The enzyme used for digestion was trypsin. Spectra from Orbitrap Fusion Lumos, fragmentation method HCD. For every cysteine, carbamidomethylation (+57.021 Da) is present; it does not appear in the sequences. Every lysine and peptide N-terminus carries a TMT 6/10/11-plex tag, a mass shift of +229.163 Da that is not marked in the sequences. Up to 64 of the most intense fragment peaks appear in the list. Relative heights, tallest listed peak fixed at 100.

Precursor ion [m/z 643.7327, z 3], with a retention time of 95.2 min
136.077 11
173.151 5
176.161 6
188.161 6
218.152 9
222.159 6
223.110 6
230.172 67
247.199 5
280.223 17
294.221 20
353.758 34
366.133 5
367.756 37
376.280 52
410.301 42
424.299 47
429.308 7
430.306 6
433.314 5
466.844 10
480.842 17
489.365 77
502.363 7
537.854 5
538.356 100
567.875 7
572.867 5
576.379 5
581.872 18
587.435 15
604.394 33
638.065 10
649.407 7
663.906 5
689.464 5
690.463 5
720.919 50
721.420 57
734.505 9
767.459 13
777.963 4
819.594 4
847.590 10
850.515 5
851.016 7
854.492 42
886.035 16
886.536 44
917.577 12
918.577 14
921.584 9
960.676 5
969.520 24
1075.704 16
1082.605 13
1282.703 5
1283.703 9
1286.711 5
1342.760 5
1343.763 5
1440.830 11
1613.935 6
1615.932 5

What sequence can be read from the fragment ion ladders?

Converting the precursor at m/z 643.7327 (3+) to neutral mass gives 1928.176 Da.

y series, C-terminal end first, starting from the mass of water plus a proton (19.018):
y1 376.280: +357.262 = K(+229.16)
y2 489.365: +113.085 = L/I
y3 604.394: +115.029 = D
y4 767.459: +163.065 = Y
y5 854.492: +87.033 = S
y6 969.520: +115.028 = D
y7 1082.605: +113.085 = L/I
y9 1342.760: +260.155 = a gap consistent with F + L/I
Last y ion to MH+: 586.42 = K(+229.16) with the terminal +229.16

b ladder as read from the N-terminus, with a proton (1.007) as the base:
b1 587.435: +586.428 = K(+229.16) with the terminal +229.16
b2 734.505: +147.070 = F
b3 847.590: +113.085 = L/I
b4 960.676: +113.086 = L/I
b5 1075.704: +115.028 = D
b ion 1440.830: +365.126 = a gap that this step does not resolve
Last b -> MH+ - H2O (whole peptide): 470.34 = a gap consistent with K(+229.16) + L/I

Match: KFLLDSYDIK, calculated mass 1928.159 Da. The masses do not tell L from I, so that choice is not read from the ladders.

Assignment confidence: very strong, 99%
Peak assignments: 376.280 = y1, 489.365 = y2, 604.394 = y3, 767.459 = y4, 854.492 = y5, 969.520 = y6, 1082.605 = y7, 1342.760 = y9, 587.435 = b1, 294.221 = b1++, 734.505 = b2, 367.756 = b2++, 847.590 = b3, 424.299 = b3++, 960.676 = b4, 480.842 = b4++, 1075.704 = b5, 538.356 = b5++, 581.872 = b6++, 1440.830 = b8, 720.919 = b8++, 572.867 = b6-H2O++, 819.594 = a3, 638.065 = precursor-NH3+++, 366.133 = int(DSY), 136.077 = imm Y, 230.172 = whole tag, 721.420 = b8++ isotope, 1343.763 = y9 isotope